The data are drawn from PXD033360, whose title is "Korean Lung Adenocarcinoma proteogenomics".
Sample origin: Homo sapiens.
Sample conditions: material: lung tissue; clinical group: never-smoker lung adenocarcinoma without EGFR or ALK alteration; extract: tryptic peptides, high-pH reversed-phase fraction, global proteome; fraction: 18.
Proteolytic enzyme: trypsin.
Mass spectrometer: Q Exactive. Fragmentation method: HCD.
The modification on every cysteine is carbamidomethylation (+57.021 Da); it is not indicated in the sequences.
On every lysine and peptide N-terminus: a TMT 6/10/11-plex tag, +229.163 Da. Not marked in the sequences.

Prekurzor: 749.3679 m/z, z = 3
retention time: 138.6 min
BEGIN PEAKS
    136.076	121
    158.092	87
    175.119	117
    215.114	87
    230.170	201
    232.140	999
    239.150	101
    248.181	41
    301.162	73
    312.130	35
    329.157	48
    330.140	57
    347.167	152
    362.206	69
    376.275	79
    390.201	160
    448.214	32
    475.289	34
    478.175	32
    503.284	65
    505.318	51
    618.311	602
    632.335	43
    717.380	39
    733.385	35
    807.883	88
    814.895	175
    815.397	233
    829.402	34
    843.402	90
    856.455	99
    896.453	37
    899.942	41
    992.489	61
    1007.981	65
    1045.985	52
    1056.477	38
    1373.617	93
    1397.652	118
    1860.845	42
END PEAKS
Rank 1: CIDVRPGYCYTALTN[+0.9840]GR
P(correct): 0.99
Modified residues: deamidation on N15 | Monoisotopic mass: 2245.0823 Da | Precursor mass error: -0.2 ppm | Share of listed intensity explained: 85% | Bonds covered: 14 of 16 | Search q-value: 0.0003 | Organism: Homo sapiens | Order taken from the database: P6-Y8
Fragment matches:
232.140 → y2
618.311 → b3
815.397 → y14++ M+1
230.170 → tag ion
814.895 → y14++
390.201 → b1
347.167 → y3
136.076 → imm(Y)
175.119 → y1
856.455 → b5-NH3
1373.617 → y12
843.402 → b12++
807.883 → b11++
215.114 → y2-NH3
158.092 → y1-NH3
362.206 → a1
503.284 → b2
1007.981 → b15++
330.140 → y3-NH3
329.157 → y3-H2O
632.335 → y6
899.942 → b13++
717.380 → b4
1056.477 → y9
896.453 → y8
733.385 → y7
475.289 → a2
448.214 → y4
478.175 → internal PGYC